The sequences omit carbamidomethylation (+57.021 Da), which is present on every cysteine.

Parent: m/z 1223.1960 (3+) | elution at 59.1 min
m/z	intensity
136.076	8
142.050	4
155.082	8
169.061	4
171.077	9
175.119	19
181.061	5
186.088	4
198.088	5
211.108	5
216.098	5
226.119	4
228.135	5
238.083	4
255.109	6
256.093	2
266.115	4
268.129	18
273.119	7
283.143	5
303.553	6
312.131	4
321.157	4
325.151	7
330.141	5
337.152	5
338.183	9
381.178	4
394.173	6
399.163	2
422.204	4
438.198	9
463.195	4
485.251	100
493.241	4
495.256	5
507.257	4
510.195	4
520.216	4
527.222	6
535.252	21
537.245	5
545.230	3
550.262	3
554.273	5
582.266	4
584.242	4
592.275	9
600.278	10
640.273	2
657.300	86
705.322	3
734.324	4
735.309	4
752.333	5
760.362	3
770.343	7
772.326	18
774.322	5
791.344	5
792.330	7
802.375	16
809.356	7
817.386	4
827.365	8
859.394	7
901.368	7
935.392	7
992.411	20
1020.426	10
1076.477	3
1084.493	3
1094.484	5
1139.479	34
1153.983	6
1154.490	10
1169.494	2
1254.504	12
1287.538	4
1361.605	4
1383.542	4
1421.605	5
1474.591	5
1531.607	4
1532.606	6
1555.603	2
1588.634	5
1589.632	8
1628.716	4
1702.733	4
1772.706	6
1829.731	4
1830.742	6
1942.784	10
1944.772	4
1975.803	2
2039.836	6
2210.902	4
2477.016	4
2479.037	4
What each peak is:
mz,ion
175.12,y1
338.18,y2
485.25,y3
600.28,y4
657.30,y5
772.33,y6
935.39,y7
992.41,y8
1139.48,y9
1254.50,y10
1474.59,y12
1531.61,y13
1588.63,y14
1772.71,y16
1829.73,y17
1942.78,y18
2039.84,y19
1020.43,y19^2
1153.98,y22^2
2477.02,y24
1287.54,y25^2
273.12,b3
330.14,b4
545.23,b6
770.34,b9
827.37,b10
1094.48,b13
1361.61,b16
1628.72,b19
321.16,y2-17
582.27,y4-18
640.27,y5-17
255.11,b3-18
256.09,b3-17
312.13,b4-18
399.16,b5-18
527.22,b6-18
584.24,b7-18
752.33,b9-18
809.36,b10-18
1076.48,b13-18
155.08,internal GP
171.08,internal P(ox)G
186.09,internal QG
198.09,internal SQ-18
211.11,internal PP(ox)
216.10,internal SQ
226.12,internal GPA
268.13,internal GPP(ox)
283.14,internal QGP
325.15,internal GPP(ox)G
381.18,internal P(ox)GPP(ox)
422.20,internal PGPP(ox)G
438.20,internal P(ox)GPP(ox)G
493.24,internal PAGPP(ox)G
535.25,internal PP(ox)GPP(ox)G
136.08,Y immonium
1154.49,y22^2 M+1
1532.61,y13 M+1
1589.63,y14 M+1
1830.74,y17 M+1
ID: GSQGSQGPAGPP(ox)GPP(ox)GP(ox)PGPP(ox)GPSGGGYDFGYDGDFYR [35%]; or GSQGSQGPAGP(ox)PGPP(ox)GPP(ox)GPP(ox)GPSGGGYDFGYDGDFYR [35%]; or something else [30%]

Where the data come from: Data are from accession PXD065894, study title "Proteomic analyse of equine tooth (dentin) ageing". Taxonomy: Equus caballus. Sample conditions: material: dentin. The proteins had been digested by trypsin. Instrument: Q Exactive HF.